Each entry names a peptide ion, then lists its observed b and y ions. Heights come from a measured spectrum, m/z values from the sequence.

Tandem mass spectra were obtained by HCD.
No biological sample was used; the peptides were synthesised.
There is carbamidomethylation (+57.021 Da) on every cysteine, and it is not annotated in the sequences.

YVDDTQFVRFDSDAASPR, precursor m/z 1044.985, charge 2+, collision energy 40
175.119  22 "y1" / 263.139  15 "b2" / 272.172  27 "y2" / 359.204  8 "y3" / 378.166  9 "b3" / 430.241  6 "y4" / 493.193  7 "b4" / 501.278  100 "y5" / 561.270  2 "y10^2" / 594.241  6 "b5" /
610.805  3 "y11^2" / 616.305  3 "y6" / 684.339  3 "y12^2" / 703.337  39 "y7" / 722.299  3 "b6" / 748.368  2 "y13^2" / 798.892  29 "y14^2" / 818.364  9 "y8" / 856.405  15 "y15^2" / 869.368  3 "b7" /
965.432  19 "y9" / 968.436  1 "b8" / 1124.537  6 "b9" / 1386.632  14 "b11" / 1588.691  12 "b13"

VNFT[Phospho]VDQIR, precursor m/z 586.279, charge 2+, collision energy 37
175.119  29 "y1" / 214.119  64 "b2" / 288.203  10 "y2" / 315.682  1 "y5^2" / 361.187  4 "b3" / 416.262  59 "y3" / 531.289  100 "y4" / 630.357  66 "y5" / 811.371  3 "y6" / 1072.482  2 "y8"

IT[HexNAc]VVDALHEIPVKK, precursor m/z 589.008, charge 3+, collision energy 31
147.113  23 "y1" / 275.208  36 "y2" / 374.276  2 "y3" / 425.761  3 "y7^2" / 471.329  100 "y4" / 517.821  10 "y9^2" / 575.335  17 "y10^2" / 584.413  20 "y5" / 624.869  43 "y11^2" / 674.403  82 "y12^2" /
713.456  25 "y6" / 850.515  58 "y7" / 963.599  22 "y8" / 1034.636  21 "y9" / 1149.663  53 "y10" / 1248.731  32 "y11" / 1347.799  13 "y12"

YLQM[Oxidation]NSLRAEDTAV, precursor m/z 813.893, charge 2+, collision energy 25
118.086  4 "y1" / 189.123  20 "y2" / 277.155  21 "b2" / 290.171  11 "y3" / 405.213  27 "b3" / 511.758  3 "b8^2" / 534.241  4 "y5" / 547.277  5 "b9^2" / 552.249  11 "b4" / 605.278  4 "y6" /
611.798  24 "b10^2" / 666.292  5 "b5" / 669.311  51 "b11^2" / 675.820  49 "y12^2" / 719.835  100 "b12^2" / 732.362  14 "y13^2" / 753.324  5 "b6" / 755.354  56 "b13^2" / 761.379  18 "y7" / 866.408  3 "b7" /
874.463  9 "y8" / 961.495  13 "y9" / 1022.509  15 "b8" / 1075.538  18 "y10" / 1093.546  10 "b9" / 1222.589  45 "b10" / 1337.615  14 "b11" / 1350.632  12 "y12" / 1438.663  6 "b12" / 1509.700  3 "b13"

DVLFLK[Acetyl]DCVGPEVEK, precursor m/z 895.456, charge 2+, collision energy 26
147.113  6 "y1" / 215.103  34 "b2" / 276.155  22 "y2" / 328.187  70 "b3" / 375.224  9 "y3" / 475.255  42 "b4" / 588.339  22 "b5" / 601.319  33 "y5" / 601.790  10 "y10^2" / 658.341  100 "y6" /
731.866  23 "y12^2" / 757.409  9 "y7" / 758.445  8 "b6" / 788.408  19 "y13^2" / 873.472  7 "b7" / 917.440  27 "y8" / 1032.467  91 "y9" / 1202.572  92 "y10" / 1315.656  76 "y11" / 1462.725  32 "y12"

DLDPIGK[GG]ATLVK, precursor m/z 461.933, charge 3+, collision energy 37
147.113  63 "y1" / 229.118  69 "b2" / 246.181  34 "y2" / 344.145  51 "b3" / 359.265  13 "y3" / 387.248  5 "y6^2" / 415.758  4 "y7^2" / 441.198  5 "b4" / 460.313  27 "y4" / 520.827  20 "y9^2" /
531.350  53 "y5" / 773.488  25 "y6" / 830.509  100 "y7" / 943.594  28 "y8"

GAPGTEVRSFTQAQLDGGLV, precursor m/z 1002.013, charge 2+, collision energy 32
129.066  7 "b2" / 231.170  24 "y2" / 283.140  7 "b4" / 384.188  6 "b5" / 460.240  6 "y5" / 552.278  36 "b11^2" / 573.324  12 "y6" / 612.299  6 "b7" / 616.307  7 "b12^2" / 651.826  100 "b13^2" /
701.383  9 "y7" / 715.855  9 "b14^2" / 768.400  14 "b8" / 772.397  12 "b15^2" / 855.432  9 "b9" / 937.984  7 "y18^2" / 1002.500  71 "b10" / 1103.548  44 "b11" / 1148.595  6 "y11" / 1231.607  34 "b12" /
1302.644  55 "b13" / 1391.728  5 "y13" / 1430.702  33 "b14" / 1490.796  5 "y14" / 1543.786  16 "b15" / 1619.839  5 "y15" / 1658.813  9 "b16" / 1772.856  6 "b18"

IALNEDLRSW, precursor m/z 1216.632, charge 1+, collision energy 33
185.128  8 "b2" / 205.097  2 "y1" / 292.129  6 "y2" / 298.213  3 "b3" / 412.255  3 "b4" / 448.230  8 "y3" / 541.298  4 "b5" / 561.314  100 "y4" / 656.325  11 "b6" / 676.341  11 "y5" /
769.409  1 "b7" / 805.384  3 "y6" / 919.427  2 "y7" / 925.510  15 "b8" / 1012.542  6 "b9" / 1032.511  3 "y8" / 1103.548  1 "y9"

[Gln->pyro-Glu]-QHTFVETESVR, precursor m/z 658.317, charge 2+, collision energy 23
175.119  8 "y1" / 249.098  44 "b2" / 274.187  2 "y2" / 350.146  46 "b3" / 361.219  11 "y3" / 490.262  9 "y4" / 497.214  47 "b4" / 534.272  2 "y9^2" / 591.310  30 "y5" / 596.283  51 "b5" /
720.352  100 "y6" / 725.325  20 "b6" / 819.421  59 "y7" / 826.373  3 "b7" / 955.416  4 "b8" / 966.489  36 "y8" / 1042.448  2 "b9" / 1067.537  35 "y9" / 1141.516  1 "b10"

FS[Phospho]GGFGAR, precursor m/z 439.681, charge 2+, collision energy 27
175.119  19 "y1" / 225.627  8 "y4^2" / 246.156  6 "y2" / 254.137  4 "y5^2" / 303.178  67 "y3" / 315.074  18 "b2" / 450.246  28 "y4" / 507.267  65 "y5" / 564.289  100 "y6" / 731.287  34 "y7"

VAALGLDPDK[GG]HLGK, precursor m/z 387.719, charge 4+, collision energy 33
147.113  13 "y1" / 171.113  46 "b2" / 204.134  42 "y2" / 242.150  31 "b3" / 303.503  8 "y7^3" / 317.218  24 "y3" / 348.711  4 "y5^2" / 355.234  4 "b4" / 406.225  5 "y6^2" / 412.255  18 "b5" /
454.277  18 "y4" / 454.751  100 "y7^2" / 512.265  17 "y8^2" / 525.340  2 "b6" / 568.807  3 "y9^2" / 597.317  8 "y10^2" / 653.859  3 "y11^2" / 696.415  18 "y5" / 811.442  20 "y6" / 908.495  33 "y7" /
1023.522  9 "y8"

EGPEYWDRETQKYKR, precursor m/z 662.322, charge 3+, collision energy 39
175.119  89 "y1" / 187.071  4 "b2" / 284.124  12 "b3" / 297.690  2 "y4^2" / 303.214  12 "y2" / 412.243  2 "y6^2" / 466.277  25 "y3" / 554.815  60 "y8^2" / 594.372  21 "y4" / 612.328  28 "y9^2" /
705.368  91 "y10^2" / 722.431  10 "y5" / 786.900  100 "y11^2" / 823.478  12 "y6" / 851.421  56 "y12^2" / 899.947  16 "y13^2" / 928.458  11 "y14^2" / 952.521  10 "y7"